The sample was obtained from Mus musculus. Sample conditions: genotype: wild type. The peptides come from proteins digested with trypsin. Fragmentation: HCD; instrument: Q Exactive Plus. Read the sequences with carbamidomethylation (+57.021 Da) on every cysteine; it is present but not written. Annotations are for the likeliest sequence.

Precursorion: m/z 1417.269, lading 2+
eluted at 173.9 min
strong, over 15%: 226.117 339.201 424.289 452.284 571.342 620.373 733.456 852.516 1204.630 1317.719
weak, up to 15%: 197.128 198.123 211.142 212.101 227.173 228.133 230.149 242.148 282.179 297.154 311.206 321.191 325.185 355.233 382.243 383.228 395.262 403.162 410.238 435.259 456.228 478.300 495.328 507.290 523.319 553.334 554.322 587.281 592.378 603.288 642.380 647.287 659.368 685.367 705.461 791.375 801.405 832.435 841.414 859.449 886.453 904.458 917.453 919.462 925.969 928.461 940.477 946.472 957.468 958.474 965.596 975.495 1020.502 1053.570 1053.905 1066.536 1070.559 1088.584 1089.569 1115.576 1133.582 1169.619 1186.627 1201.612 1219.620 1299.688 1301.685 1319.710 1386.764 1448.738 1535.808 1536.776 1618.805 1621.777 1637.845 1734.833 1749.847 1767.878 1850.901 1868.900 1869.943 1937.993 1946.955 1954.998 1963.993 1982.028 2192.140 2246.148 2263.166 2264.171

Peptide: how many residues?
It contains 26 residues.

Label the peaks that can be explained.
571.342	y5
642.380	y6
852.516	y8
965.596	y9
230.149	b2
554.322	b5
685.367	b6
832.435	b7
919.462	b8
1020.502	b9
1133.582	b10
1204.630	b11
1317.719	b12
1448.738	b13
1535.808	b14
1767.878	b16
1868.900	b17
1982.028	b18
2192.140	b20
2263.166	b21
553.334	y5-18
1115.576	b10-18
1186.627	b11-18
1299.688	b12-18
1618.805	b15-18
1749.847	b16-18
1850.901	b17-18
925.969	b17-18(2+)
1963.993	b18-18
2246.148	b21-17
282.179	internal PLA
297.154	internal APQ
325.185	internal PNL
339.201	internal PQL
355.233	internal QLI
395.262	internal LPLA
410.238	internal LAPQ
452.284	internal PQLI
456.228	internal PNLM
507.290	internal PLAPQ
620.373	internal PLAPQL
2264.171	b21+i

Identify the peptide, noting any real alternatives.
  TKPNLMFSTLAIMSTMTLPLAPQLIT, 0.99

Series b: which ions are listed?
b2, b5, b6, b7, b8, b9, b10, b11, b12, b13, b14, b16, b17, b18, b20 and b21.

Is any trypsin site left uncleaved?
None.